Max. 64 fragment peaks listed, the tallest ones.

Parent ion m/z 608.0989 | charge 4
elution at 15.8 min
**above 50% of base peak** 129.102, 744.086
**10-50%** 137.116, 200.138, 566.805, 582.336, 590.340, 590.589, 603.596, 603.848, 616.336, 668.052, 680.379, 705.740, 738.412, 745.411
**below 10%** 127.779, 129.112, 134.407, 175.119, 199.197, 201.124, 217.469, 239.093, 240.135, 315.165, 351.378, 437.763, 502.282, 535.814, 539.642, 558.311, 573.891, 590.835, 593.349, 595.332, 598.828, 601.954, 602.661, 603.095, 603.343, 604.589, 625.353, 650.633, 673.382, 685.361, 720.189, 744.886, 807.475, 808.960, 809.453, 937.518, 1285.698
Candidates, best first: {"AKDLKEKKEKVEEKASRKER": 0.99}
Modifications: none
Chemical formula: C103H185N33O34
Precursor error: -4.0 ppm
Explained intensity: 52%
Cleavages seen: 13 of 19
Source protein: Parathymosin (PTMS, P20962)
Protein positions: 14-33
Species: Homo sapiens
Neutral mass: 2428.366 Da
Stretches of unproven order: K8-E9, K14-E19
Ion assignments: 744.086 = y18(3+), 705.740 = y17(3+), 616.336 = y10(2+), 668.052 = y16(3+), 603.596 = precursor-H2O(4+), 603.848 = precursor-NH3(4+), 590.589 = y19(4+) M+1, 200.138 = b2, 566.805 = y9(2+), 590.340 = y19(4+), 582.336 = y14(3+), 680.379 = y11(2+), 175.119 = y1, 625.353 = y15(3+), 437.763 = y7(2+), 315.165 = b3, 502.282 = y8(2+), 535.814 = b9(2+), 590.835 = y19(4+) M+2, 539.642 = y13(3+), 937.518 = y15(2+), 808.960 = y13(2+), 129.112 = imm. R

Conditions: Biological source: Homo sapiens. Sample details: material: cell lysate; method: SILAC, Q Exactive; silac pair: MCF-10A vs MCF-7. These are HCD spectra.